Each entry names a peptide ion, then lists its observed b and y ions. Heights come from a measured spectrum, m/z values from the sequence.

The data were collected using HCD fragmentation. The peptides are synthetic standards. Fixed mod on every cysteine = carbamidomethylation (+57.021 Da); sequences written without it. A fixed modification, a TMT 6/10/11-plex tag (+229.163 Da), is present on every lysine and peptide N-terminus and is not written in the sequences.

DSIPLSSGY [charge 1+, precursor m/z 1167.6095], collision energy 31
[239.103:4] (y2)
[326.135:1] (y3)
[345.197:14] (b1)
[413.167:4] (y4)
[432.229:72] (b2)
[526.251:1] (y5)
[545.313:100] (b3)
[623.304:31] (y6)
[642.366:14] (b4)
[736.388:2] (y7)
[755.450:21] (b5)
[842.482:13] (b6)
[929.514:7] (b7)
[986.536:5] (b8)

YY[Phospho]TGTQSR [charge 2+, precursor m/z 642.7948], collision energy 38
[175.119:100] (y1)
[246.132:5] (y4^2+)
[262.151:42] (y2)
[390.210:18] (y3)
[393.234:53] (b1)
[491.257:13] (y4)
[548.279:19] (y5)
[636.263:33] (b2)
[649.326:25] (y6)
[737.311:20] (b3)
[794.332:38] (b4)
[892.356:25] (y7)
[895.380:15] (b5)
[1023.439:22] (b6)

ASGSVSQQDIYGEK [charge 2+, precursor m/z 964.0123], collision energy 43
[301.207:69] (b1)
[376.276:81] (y1)
[388.239:41] (b2)
[445.261:37] (b3)
[505.318:21] (y2)
[532.293:100] (b4)
[562.340:54] (y3)
[631.361:43] (b5)
[718.393:26] (b6)
[725.403:40] (y4)
[838.487:23] (y5)
[846.452:14] (b7)
[953.514:8] (y6)
[974.510:7] (b8)
[1081.573:4] (y7)
[1089.537:49] (b9)
[1202.621:6] (b10)
[1209.631:2] (y8)
[1296.663:5] (y9)
[1365.685:2] (b11)
[1422.706:1] (b12)